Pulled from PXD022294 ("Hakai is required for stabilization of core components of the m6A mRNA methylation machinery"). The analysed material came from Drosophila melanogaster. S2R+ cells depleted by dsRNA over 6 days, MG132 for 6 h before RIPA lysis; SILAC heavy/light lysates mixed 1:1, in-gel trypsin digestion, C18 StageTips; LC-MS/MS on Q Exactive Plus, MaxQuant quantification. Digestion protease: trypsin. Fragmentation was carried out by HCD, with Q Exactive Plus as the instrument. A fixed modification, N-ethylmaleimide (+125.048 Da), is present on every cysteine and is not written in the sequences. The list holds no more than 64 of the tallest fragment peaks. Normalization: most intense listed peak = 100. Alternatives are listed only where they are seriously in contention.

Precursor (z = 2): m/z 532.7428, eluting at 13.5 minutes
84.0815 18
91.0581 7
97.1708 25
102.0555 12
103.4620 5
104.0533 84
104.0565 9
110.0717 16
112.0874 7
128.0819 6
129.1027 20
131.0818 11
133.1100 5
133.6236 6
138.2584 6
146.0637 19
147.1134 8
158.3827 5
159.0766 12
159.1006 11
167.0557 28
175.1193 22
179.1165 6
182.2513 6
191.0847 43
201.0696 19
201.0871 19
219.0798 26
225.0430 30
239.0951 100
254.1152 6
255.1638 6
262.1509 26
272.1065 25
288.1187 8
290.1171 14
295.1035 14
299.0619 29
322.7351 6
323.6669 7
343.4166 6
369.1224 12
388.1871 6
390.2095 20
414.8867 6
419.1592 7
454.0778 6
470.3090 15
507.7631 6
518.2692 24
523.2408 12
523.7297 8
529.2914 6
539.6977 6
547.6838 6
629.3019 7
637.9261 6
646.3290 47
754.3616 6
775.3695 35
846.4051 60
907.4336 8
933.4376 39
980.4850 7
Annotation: 175.1193 y1+, 262.1509 y2+, 390.2095 y3+, 518.2692 y4+, 646.3290 y5+, 323.6669 y5++, 775.3695 y6+, 388.1871 y6++, 846.4051 y7+, 933.4376 y8+, 219.0798 b2+, 290.1171 b3+, 419.1592 b4+, 629.3019 y5-NH3+, 201.0696 b2-H2O+, 272.1065 b3-H2O+, 191.0847 a2+, 131.0818 internal-SA-CO, 159.0766 internal-SA, 201.0871 internal-AE, 288.1187 internal-SAE, 102.0555 imm. E, 104.0533 imm. M, 112.0874 imm. R-NH3
Match: MSAEQQQSR
Est. probability: 99%
Competing matches: none
Precursor error: -0.6 ppm; Matched intensity: 53%; Bonds covered: 8 of 8; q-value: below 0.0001; Taxon: Drosophila melanogaster; Observed mass: 1063.471 Da